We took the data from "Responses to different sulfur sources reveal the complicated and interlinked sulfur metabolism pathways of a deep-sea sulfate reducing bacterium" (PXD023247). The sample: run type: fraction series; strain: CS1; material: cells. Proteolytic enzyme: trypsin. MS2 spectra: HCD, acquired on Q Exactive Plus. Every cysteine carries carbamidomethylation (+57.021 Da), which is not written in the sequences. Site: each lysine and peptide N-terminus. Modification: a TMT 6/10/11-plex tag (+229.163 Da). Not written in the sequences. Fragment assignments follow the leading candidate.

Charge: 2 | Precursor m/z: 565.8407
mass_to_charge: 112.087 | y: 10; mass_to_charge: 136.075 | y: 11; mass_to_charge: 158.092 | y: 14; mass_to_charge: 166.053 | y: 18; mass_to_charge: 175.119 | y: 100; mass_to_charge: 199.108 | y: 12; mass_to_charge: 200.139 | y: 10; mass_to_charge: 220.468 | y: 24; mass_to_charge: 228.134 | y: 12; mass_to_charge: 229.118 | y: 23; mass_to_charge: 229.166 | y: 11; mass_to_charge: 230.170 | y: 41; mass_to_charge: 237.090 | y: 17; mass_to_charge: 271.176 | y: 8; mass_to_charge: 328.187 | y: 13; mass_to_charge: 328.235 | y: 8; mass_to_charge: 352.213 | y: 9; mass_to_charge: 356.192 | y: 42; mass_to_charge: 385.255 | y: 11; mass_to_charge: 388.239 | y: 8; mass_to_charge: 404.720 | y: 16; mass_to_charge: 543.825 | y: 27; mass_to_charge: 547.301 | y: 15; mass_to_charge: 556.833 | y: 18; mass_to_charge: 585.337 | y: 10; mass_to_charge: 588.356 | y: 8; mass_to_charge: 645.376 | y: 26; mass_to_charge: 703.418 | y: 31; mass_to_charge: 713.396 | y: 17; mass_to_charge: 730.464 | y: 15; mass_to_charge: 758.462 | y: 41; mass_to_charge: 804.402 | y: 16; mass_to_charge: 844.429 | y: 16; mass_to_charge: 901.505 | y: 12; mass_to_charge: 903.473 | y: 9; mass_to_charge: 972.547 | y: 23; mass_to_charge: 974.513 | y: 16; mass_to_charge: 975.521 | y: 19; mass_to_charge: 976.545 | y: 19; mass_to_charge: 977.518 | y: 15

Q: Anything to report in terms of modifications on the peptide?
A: No, none to report.

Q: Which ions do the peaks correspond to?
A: y1 at 175.119; b2 at 388.239; b4 at 588.356; b5 at 645.376; b6 at 758.462; y1-NH3 at 158.092; y3-NH3 at 356.192; a6 at 730.464; p-H2O++ at 556.833; imm R-NH3 at 112.087; cleaved tag at 230.170

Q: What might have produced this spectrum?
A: GTVTGLPTR
Estimated probability: 99%

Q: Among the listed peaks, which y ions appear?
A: y1.